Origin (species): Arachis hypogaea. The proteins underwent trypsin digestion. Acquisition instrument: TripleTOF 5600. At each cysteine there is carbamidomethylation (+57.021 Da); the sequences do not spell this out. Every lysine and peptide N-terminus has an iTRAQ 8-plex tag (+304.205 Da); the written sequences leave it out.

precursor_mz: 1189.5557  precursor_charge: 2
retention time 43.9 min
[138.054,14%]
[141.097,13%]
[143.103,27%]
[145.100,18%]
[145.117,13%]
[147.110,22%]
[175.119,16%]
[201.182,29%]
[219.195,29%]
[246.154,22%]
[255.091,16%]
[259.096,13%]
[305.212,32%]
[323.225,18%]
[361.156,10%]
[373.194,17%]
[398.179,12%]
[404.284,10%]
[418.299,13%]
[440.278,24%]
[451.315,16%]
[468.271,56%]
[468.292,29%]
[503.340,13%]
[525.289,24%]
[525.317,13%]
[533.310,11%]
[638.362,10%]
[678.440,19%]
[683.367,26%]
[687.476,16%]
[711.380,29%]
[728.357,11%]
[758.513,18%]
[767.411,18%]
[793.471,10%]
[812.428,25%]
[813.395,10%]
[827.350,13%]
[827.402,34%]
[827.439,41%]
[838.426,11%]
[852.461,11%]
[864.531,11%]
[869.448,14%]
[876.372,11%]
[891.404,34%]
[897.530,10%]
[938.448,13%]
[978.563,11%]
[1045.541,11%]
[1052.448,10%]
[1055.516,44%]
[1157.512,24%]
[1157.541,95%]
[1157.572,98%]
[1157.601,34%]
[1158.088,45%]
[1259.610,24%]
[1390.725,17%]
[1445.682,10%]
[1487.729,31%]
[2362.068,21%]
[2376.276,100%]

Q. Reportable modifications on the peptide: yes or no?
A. Reportable modification: yes; oxidation on M16.

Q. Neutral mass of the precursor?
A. Computed: 2377.097 Da. Method: (m/z − 1.00728) × 2.

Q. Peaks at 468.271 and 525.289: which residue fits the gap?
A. The gap amounts to 57.018; the matching residue is glycine (G) at residue mass 57.021.

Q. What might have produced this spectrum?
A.
1. YGWTGGEIGFDTYFSM[Oxidation]AR [99%]

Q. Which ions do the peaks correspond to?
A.
ion	m/z
y1+	175.119
y2+	246.154
intact tag	305.212
a1+	440.278
b1+	468.271
b2+	525.289
b3+	711.380
b4+	812.428
y7-CH4SO+	827.402
b5+	869.448
y7+	891.404
b7+	1055.516
precursor-CH4SO++	1157.572
precursor-CH4SO++ isotope	1158.088
y11-CH4SO+	1259.610
y13-CH4SO+	1445.682
b11+	1487.729
Further peaks fit a co-eluting peptide: VVALAAGSNVTLLADQVK (2+), giving y1+ 451.315, y3+ 678.440, b4+ 687.476, b5+ 758.513, y4+ 793.471